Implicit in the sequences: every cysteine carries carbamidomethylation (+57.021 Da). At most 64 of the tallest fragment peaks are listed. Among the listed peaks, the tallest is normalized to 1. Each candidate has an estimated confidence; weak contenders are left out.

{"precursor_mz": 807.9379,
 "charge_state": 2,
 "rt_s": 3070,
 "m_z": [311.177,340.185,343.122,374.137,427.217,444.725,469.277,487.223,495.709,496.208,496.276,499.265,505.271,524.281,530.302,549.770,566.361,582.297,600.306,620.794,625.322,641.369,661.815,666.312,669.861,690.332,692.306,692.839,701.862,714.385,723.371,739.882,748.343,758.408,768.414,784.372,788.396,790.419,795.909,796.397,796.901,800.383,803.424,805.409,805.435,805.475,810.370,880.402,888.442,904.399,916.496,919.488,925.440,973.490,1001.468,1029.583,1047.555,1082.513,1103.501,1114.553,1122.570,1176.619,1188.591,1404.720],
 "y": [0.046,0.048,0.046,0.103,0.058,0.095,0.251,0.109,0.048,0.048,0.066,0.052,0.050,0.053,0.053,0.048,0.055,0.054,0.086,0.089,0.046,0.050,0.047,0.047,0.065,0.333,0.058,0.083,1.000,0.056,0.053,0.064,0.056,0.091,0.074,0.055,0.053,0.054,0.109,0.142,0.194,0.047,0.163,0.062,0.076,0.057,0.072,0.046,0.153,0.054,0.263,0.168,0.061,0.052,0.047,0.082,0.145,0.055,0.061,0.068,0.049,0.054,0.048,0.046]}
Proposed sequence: VLPEM(+15.99)ILICQNLR (confidence 99%)
Modifications: oxidation on M5; Precursor mass error: -1.3 ppm; Share of listed intensity explained: 40%; Measured neutral mass: 1613.861 Da; Stretches of unproven order: P3-E4, Q10-R13
Annotation:
int. LPE 340.185
int. PEM(+15.99) 374.137
int. LPEM(+15.99) 487.223
y4 530.302
int. PEM(+15.99)IL 600.306
y11-CH4SO++ 669.861
y5 690.332
y11++ 701.862
y12++ 758.408
y6 803.424
y7 916.496
y8 1029.583
y9 1176.619

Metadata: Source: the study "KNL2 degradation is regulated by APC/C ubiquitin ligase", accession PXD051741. Biological source: Arabidopsis thaliana. The sample: extract: IgG bead affinity purification, in-gel tryptic digest. The sample was digested using trypsin. MS instrument: maXis.